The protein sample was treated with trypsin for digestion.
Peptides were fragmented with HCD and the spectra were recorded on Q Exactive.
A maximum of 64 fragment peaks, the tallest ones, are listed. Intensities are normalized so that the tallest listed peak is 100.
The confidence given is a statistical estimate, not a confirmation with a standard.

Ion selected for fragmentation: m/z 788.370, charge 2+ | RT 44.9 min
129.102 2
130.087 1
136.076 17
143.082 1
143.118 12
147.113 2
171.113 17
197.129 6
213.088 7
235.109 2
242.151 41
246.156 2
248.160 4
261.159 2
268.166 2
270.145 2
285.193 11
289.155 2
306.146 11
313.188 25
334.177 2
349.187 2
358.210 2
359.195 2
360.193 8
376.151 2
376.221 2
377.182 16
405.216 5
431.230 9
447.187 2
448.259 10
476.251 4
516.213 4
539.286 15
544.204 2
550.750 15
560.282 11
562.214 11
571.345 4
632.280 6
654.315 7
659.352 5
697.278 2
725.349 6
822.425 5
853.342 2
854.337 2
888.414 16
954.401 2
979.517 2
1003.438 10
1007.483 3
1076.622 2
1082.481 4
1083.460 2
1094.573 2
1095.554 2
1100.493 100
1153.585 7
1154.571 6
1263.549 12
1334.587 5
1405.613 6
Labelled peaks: {"147.11": "y1", "248.16": "y2", "376.22": "y3", "539.29": "y4", "654.32": "y5", "725.35": "y6", "888.41": "y7", "1003.44": "y8", "1100.49": "y9", "550.75": "y9^2", "1263.55": "y10", "632.28": "y10^2", "1334.59": "y11", "171.11": "b2", "242.15": "b3", "313.19": "b4", "476.25": "b5", "129.10": "y1-18", "130.09": "y1-17", "358.21": "y3-18", "359.20": "y3-17", "1082.48": "y9-18", "1083.46": "y9-17", "143.12": "a2", "285.19": "a4", "448.26": "a5", "143.08": "int(AA)", "213.09": "int(PD)", "235.11": "int(AY)", "306.15": "int(AAY)", "376.15": "int(YPD)", "405.22": "int(VAAY)", "447.19": "int(AYPD)", "562.21": "int(PDYAD)", "136.08": "immonium Y"}
Proposed peptide: AVAAYPDYADYQTK
Certainty: almost certain, 99%
Mods: none
Chemical formula: C72H102N16O24
Calculated mass: 1574.7253 Da
Measured neutral mass: 1574.725 Da